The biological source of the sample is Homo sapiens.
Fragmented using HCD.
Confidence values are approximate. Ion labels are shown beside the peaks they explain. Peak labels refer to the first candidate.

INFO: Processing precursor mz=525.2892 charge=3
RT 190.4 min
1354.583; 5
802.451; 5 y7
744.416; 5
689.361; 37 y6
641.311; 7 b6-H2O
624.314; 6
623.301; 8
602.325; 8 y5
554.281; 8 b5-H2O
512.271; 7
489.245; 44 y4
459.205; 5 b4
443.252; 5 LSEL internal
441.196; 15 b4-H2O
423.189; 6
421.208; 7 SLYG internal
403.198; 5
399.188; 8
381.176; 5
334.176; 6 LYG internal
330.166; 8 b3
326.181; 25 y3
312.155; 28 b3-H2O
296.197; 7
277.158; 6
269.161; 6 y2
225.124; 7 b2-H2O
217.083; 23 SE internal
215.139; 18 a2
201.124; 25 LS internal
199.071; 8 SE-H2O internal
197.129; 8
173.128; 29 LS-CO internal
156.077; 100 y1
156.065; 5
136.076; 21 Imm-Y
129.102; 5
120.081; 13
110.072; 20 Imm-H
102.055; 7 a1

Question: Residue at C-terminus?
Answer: Histidine (H)

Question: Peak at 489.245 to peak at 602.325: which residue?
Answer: Gap of 113.080 observed, consistent with residue mass 113.084 for leucine or isoleucine (L/I).

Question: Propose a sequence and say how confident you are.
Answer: {"ELSELSLLSLYGIH": 0.98}

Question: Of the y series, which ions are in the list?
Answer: y1, y2, y3, y4, y5, y6 and y7.

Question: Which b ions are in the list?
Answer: b3 and b4.

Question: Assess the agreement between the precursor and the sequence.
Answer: We calculate m/z 525.2873, so the error is +3.7 ppm.